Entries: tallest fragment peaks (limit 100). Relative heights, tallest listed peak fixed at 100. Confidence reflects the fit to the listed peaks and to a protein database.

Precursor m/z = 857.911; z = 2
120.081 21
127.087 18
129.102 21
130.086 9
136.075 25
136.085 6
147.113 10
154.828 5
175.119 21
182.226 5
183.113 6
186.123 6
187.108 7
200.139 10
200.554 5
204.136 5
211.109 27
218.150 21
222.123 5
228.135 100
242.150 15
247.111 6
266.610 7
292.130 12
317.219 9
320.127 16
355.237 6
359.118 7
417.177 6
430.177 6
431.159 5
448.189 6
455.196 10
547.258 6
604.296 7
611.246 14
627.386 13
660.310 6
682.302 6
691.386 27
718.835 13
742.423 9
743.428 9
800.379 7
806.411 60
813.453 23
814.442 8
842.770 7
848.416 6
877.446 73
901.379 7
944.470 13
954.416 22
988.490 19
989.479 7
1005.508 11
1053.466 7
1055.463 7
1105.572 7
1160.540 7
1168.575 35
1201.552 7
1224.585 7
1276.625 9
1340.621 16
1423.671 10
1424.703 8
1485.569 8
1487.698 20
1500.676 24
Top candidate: VQFGDYQAN[+0.9840]GVM[+15.9949]AVAK
Estimated confidence: 99%
Modifications: deamidation on N9 and oxidation on M12; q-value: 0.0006; Species: Enterobacter cloacae; Precursor neutral mass: 1713.807 Da
Fragment assignments:
mz,ion
228.135,b2
877.446,y9
806.411,y8
1168.575,y11
211.109,b2-NH3
691.386,y7
136.075,immonium Y
813.453,y9-CH4SO
120.081,immonium F
129.102,y1-H2O
218.150,y2
1487.698,y14
988.490,y10-NH3
1340.621,y13
320.127,FGD internal
242.150,AVA internal
627.386,y7-CH4SO
292.130,YQ internal
1005.508,y10
200.139,a2
147.113,y1
130.086,y1-NH3
1276.625,y13-CH4SO
317.219,y3
247.111,VM[+15.9949] internal
547.258,b5

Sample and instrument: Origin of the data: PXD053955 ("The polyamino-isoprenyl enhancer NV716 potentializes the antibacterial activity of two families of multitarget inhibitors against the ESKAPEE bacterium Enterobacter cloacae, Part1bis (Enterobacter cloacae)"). Material from Enterobacter cloacae was analysed. Digestion protease: trypsin. For these measurements the instrument was Q Exactive Plus. The software merged each recognised isotope cluster into one peak at charge 1.